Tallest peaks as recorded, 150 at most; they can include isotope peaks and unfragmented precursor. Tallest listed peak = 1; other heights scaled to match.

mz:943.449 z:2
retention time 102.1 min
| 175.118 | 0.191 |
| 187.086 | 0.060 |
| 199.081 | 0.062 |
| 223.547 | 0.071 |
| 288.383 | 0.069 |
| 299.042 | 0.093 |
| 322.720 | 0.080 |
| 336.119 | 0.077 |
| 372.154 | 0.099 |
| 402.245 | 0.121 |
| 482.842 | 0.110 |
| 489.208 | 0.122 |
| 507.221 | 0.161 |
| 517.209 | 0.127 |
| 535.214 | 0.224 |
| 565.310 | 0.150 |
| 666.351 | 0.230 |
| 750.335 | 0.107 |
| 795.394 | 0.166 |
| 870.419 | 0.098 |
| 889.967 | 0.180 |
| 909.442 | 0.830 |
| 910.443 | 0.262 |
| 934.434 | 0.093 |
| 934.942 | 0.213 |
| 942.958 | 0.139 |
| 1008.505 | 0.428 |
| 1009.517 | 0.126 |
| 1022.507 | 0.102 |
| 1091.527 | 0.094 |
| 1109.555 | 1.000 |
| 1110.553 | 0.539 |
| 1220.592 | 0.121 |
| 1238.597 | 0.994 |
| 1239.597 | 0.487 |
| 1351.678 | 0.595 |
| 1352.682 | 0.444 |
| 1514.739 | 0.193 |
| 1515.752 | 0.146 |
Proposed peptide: AGADGYLETVNETYNIR
Confidence in the match: secure, 99%
Alternative assignments: none close
Modifications: none
Elemental formula: C81H124N22O30
Share of listed intensity explained: 86%
Cleavages seen: 11 of 16
Protein match: Nucleotidyl transferase domain-containing protein (CLOSTASPAR_00169, C0CT71)
Location: 175-191
Residues the ladder does not order: A1-G5, N15-I16
Ions assigned: 175.118 (y1), 336.119 (int(DGY)), 372.154 (b5), 402.245 (y3), 507.221 (a6), 517.209 (b6-18), 535.214 (b6), 565.310 (y4), 666.351 (y5), 795.394 (y6), 870.419 (y15-18^2), 909.442 (y7), 910.443 (y7 iso1), 934.434 (precursor-18^2), 934.942 (precursor-17^2), 1008.505 (y8), 1091.527 (y9-18), 1109.555 (y9), 1110.553 (y9 iso1), 1220.592 (y10-18), 1238.597 (y10), 1239.597 (y10 iso1), 1351.678 (y11), 1352.682 (y11 iso1), 1514.739 (y12), 1515.752 (y12 iso1)

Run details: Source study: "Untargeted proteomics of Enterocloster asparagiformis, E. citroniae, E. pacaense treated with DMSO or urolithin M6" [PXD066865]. Experimental condition: material: cell lysate; treatment: vehicle (DMSO); time: 4 h. Proteins were subjected to digestion with trypsin. The mass spectrometer used for acquisition was Orbitrap Fusion.